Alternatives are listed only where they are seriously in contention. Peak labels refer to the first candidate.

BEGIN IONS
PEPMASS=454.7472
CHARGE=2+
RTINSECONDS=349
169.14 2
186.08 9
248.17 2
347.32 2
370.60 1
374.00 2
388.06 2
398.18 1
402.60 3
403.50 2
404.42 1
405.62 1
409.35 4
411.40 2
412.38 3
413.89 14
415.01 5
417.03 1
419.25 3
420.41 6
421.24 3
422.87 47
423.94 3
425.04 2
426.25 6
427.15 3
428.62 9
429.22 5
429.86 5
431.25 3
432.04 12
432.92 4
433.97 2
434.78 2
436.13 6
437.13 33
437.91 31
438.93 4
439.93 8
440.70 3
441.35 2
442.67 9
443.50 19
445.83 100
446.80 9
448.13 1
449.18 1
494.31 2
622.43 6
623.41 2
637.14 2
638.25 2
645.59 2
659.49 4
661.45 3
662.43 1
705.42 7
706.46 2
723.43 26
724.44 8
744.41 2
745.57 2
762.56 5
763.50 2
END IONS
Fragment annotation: 445.83 -> precursor-18^2, 723.43 -> y6, 186.08 -> b2, 724.44 -> y6 isotope, 705.42 -> y6-18, 622.43 -> y5, 762.56 -> b7, 661.45 -> b6, 248.17 -> y2, 744.41 -> b7-18, 494.31 -> y4, 623.41 -> y5 isotope, 763.50 -> b7 isotope, 662.43 -> b6 isotope
Ranked matches:
  GKTQM(+15.99)VTK (prob. 0.99)
Modifications: oxidation on M5 | Elemental formula: C37H69N11O13S | Calculated monoisotopic mass: 907.4797 Da | Error: +0.2 ppm | Explained intensity: 37% | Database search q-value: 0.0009 | Measured neutral mass: 907.480 Da

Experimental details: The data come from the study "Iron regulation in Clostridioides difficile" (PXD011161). Material from Clostridioides difficile 050-P50-2011 was analysed. Proteins were proteolysed with trypsin. MS instrument: LTQ Orbitrap Elite | fragmentation: CID. Low-resolution MS/MS; allow 0.5 m/z on fragment masses.